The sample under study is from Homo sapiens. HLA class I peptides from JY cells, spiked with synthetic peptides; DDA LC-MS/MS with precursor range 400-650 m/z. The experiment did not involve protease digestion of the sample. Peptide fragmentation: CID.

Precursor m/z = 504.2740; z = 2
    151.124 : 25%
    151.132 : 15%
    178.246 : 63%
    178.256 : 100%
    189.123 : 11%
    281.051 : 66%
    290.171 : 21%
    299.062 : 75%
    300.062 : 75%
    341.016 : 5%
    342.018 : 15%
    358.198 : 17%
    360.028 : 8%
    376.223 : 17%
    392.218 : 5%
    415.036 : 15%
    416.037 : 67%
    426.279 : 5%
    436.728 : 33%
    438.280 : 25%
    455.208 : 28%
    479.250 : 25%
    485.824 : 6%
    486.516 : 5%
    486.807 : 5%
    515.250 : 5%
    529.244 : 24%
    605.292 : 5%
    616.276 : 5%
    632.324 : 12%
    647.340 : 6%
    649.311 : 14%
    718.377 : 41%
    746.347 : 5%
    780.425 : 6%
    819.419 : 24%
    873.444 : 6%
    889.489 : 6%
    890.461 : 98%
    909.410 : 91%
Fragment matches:
* 189.123 = y2
* 290.171 = y3
* 376.223 = b3
* 605.292 = b5
* 632.324 = y6
* 718.377 = b6
* 819.419 = b7
* 890.461 = b8
Rank 1: YVINDLTAV
Estimated confidence: 99%
Elemental formula: C46H74N10O15
Calculated monoisotopic mass: 1006.5335 Da
Intensity explained: 21%
Source protein: Spermine synthase (SMS, P52788)
Location: 272-280
Observed mass: 1006.533 Da